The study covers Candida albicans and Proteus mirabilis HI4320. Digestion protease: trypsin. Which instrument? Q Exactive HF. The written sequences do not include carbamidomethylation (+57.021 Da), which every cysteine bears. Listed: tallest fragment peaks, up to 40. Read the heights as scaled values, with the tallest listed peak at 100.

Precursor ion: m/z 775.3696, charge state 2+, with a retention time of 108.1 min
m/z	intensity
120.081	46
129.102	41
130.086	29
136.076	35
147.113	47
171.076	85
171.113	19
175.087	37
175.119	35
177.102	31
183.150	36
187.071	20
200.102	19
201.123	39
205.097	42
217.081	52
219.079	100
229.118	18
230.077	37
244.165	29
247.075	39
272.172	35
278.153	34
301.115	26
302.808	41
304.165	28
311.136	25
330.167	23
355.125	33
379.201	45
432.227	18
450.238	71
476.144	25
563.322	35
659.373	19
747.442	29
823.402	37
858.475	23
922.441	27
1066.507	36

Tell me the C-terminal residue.
It is lysine (K).

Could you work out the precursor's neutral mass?
1548.725 Da, which is the difference m/z − 1.00728 multiplied by 2.

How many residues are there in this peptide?
Number of residues: 14.

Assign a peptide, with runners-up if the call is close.
DMNDAQQALIATMK (99%)

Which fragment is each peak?
y1-H2O	129.10
y1-NH3	130.09
y1	147.11
a2	219.08
b2	247.08
y2	278.15
internal NDA	301.12
y3	379.20
y4-H2O	432.23
y4	450.24
b4	476.14
y5	563.32
y6-NH3	659.37
y7	747.44
y8-NH3	858.48

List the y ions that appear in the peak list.
y1, y2, y3, y4, y5 and y7.

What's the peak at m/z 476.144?
At m/z 476.144 the ion is b4, which denotes the first 4 residues (DMND), charge 1+.

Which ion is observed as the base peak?
m/z: 219.079 | Ion: a2 | Description: the first 2 residues (DM), charge 1+, minus CO